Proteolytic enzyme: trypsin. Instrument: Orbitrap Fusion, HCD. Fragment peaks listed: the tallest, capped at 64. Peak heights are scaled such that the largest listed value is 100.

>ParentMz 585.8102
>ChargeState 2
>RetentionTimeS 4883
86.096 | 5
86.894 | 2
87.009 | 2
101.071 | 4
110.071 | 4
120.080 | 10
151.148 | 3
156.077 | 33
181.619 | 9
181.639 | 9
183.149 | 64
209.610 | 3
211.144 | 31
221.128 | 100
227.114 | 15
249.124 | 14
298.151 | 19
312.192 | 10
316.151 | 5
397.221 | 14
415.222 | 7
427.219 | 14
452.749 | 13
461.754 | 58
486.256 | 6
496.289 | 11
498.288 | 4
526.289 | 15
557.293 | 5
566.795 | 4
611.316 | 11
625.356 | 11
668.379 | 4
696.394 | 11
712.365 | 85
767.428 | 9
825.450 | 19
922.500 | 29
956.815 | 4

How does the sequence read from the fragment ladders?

The neutral mass calculated from the precursor m/z 585.8102 and charge 2+ is 1169.606 Da.

The y series is read from the C-terminus and starts from water plus a proton (19.018):
y1 156.077: +137.059 = H
y2 227.114: +71.037 = A
y3 298.151: +71.037 = A
y4 397.221: +99.070 = V
y5 496.289: +99.068 = V
y6 611.316: +115.027 = D
y7 712.365: +101.049 = T
y8 825.450: +113.085 = L/I
y9 922.500: +97.050 = P
Final y -> MH+: 248.11 = a gap that may be F + T (this step gives no order)

Together the steps give {248.11}PLTDVVAAH, with each open stretch written as its mass. Leu and Ile weigh the same, so both are written L.

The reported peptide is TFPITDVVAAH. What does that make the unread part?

The gap of 248.11 is TF, calculated 248.116.
The peptide's calculated mass is 1169.608 Da.

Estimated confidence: 99%
Fragment matches:
  156.077 y(1)
  227.114 y(2)
  298.151 y(3)
  397.221 y(4)
  496.289 y(5)
  611.316 y(6)
  712.365 y(7)
  825.450 y(8)
  922.500 y(9)
  461.754 y(9)++
  249.124 b(2)
  452.749 y(9)-H2O++
  526.289 y(10)-H2O++
  221.128 a(2)
  183.149 int. PI-CO
  211.144 int. PI
  312.192 int. PIT
  316.151 int. TDV
  415.222 int. TDVV
  427.219 int. PITD
  625.356 int. PITDVV
  86.096 imm(L/I)
  110.071 imm(H)
  120.080 imm(F)